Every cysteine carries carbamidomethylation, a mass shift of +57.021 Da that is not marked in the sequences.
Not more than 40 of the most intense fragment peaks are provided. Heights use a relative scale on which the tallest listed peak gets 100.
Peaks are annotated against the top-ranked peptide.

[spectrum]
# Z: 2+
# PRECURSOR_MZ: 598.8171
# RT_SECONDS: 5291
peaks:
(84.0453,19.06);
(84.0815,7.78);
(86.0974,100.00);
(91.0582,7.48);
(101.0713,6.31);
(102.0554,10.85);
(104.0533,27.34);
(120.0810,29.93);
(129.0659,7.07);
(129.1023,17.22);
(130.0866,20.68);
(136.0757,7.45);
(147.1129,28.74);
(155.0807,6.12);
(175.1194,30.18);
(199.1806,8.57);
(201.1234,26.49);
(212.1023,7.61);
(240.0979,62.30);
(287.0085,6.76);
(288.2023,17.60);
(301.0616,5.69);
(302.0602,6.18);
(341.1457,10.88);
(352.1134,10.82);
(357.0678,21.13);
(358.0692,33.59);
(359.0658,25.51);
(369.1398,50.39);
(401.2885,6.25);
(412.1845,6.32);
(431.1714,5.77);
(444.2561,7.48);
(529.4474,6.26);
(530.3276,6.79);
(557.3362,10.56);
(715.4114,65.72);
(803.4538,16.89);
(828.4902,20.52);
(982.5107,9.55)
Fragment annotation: 84.0453 -> a1; 86.0974 -> imm(L/I); 101.0713 -> imm(Q); 102.0554 -> imm(E); 175.1194 -> y1; 212.1023 -> a2; 240.0979 -> b2; 288.2023 -> y2; 341.1457 -> a3; 352.1134 -> b3-17; 369.1398 -> b3; 401.2885 -> y3; 530.3276 -> y4; 715.4114 -> y6; 828.4902 -> y7
Putative peptide: (pyro)-QQELGQELLR [near certain, 99%]
Molecular formula: C51H85N15O18
Theoretical neutral mass: 1195.6197 Da
Matched intensity: 54%
From protein: Alpha-ketoglutarate-dependent dioxygenase alkB homolog 4 (ALKBH4, Q9NXW9)
Species: Homo sapiens
Neutral mass: 1195.620 Da

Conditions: The sample derives from Homo sapiens. Sample details: material: erythroid cells differentiated from umbilical cord blood; fraction: SCX fraction 2; method: label-free, Q Exactive. Proteins were cut into peptides with trypsin. Dissociation method: HCD.